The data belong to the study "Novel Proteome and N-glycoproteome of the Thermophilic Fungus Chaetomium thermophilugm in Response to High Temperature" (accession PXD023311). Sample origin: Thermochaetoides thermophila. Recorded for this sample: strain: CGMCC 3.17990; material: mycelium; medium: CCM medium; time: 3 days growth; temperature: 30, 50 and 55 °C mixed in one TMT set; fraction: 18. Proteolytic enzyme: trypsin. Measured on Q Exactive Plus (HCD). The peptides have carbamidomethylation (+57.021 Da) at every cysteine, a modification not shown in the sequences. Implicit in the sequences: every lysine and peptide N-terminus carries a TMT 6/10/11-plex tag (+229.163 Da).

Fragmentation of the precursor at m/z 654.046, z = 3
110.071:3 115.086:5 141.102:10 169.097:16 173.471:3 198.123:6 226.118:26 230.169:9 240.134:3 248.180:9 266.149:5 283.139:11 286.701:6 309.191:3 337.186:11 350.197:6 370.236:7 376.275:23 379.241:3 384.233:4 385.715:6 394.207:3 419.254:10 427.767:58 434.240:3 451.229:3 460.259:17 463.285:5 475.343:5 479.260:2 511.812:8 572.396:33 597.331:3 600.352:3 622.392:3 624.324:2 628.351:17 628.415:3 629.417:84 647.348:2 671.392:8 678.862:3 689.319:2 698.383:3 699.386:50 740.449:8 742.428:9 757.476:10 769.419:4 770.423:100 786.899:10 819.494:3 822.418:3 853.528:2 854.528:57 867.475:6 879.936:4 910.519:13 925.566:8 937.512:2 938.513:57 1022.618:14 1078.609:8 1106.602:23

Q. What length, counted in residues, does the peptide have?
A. The peptide has 16 residues.

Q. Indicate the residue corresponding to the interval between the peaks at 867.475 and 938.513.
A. The residue matching the gap of 71.038 is alanine (A), residue mass 71.037.

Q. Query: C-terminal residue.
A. The residue is lysine (K).

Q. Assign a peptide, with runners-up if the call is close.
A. TEPAAAPAPAPQGPVK, probability 0.99

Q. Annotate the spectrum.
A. 141.102 [int PA-CO], 169.097 [int PA], 198.123 [int PQ-CO], 226.118 [int PQ], 230.169 [tag ion], 240.134 [int PAA], 266.149 [int PAP], 283.139 [int PQG], 286.701 [y3++], 337.186 [int APAP], 376.275 [y1], 379.241 [y5++], 394.207 [int PAPQ], 419.254 [y6-NH3++], 427.767 [y6++], 434.240 [int PAPAP], 451.229 [int PAPQG], 460.259 [b2], 463.285 [y7++], 475.343 [y2], 479.260 [int PQGPV], 511.812 [y8++], 572.396 [y3], 600.352 [a4], 628.351 [b4], 629.417 [y4], 671.392 [a5], 699.386 [b5], 740.449 [y5-NH3], 742.428 [y14-NH3++], 757.476 [y5], 770.423 [b6], 854.528 [y6], 867.475 [b7], 910.519 [a8], 925.566 [y7], 938.513 [b8], 1022.618 [y8], 1078.609 [a10], 1106.602 [b10]

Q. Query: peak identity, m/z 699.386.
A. m/z 699.386: b5, the first 5 residues (TEPAA), charge 1+.

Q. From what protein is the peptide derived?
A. C2H2-type domain-containing protein (CTHT_0041460, G0SA95, Chaetomium thermophilum), residues 192 to 207.

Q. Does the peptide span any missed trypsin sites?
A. No, none.

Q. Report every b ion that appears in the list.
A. b2, b4, b5, b6, b7, b8 and b10.